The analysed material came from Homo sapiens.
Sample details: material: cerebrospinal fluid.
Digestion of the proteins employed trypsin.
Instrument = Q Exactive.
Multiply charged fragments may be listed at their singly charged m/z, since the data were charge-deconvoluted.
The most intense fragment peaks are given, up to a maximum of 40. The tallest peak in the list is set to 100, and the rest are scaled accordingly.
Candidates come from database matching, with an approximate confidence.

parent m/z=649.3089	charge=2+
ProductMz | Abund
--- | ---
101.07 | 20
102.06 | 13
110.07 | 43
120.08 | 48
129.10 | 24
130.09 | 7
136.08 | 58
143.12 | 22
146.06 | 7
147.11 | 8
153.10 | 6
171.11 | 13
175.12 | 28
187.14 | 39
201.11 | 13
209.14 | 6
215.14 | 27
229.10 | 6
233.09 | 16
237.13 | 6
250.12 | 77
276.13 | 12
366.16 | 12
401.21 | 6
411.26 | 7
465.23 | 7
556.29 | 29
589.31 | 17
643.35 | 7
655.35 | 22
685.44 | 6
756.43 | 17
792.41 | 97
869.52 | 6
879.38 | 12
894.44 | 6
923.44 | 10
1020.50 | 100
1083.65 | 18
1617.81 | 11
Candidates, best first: {"NYPMHVFAYR": "near certain, 99%"}
Modified residues: none | Elemental formula: C61H84N16O14S | Calculated mass: 1296.6074 Da | Error: -3.2 ppm | Explained intensity: 62% | Bonds covered: 5 of 9 | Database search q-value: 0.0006 | Source protein: Peptidyl-glycine alpha-amidating monooxygenase (PAM, P19021) | Protein positions: 226-235 | Organism: Homo sapiens | Measured neutral mass: 1296.603 Da | Order not fixed by the main ion series: N1-Y2, P3-M4, F7-Y9
Fragment matches:
110.07 imm. H
120.08 imm. F
136.08 imm. Y
175.12 y1
201.11 int(PM-CO)
209.14 int(HV-CO)
229.10 int(PM)
237.13 int(HV)
250.12 a2
366.16 int(PMH)
465.23 int(PMHV)
556.29 y4
655.35 y5
792.41 y6
1020.50 y8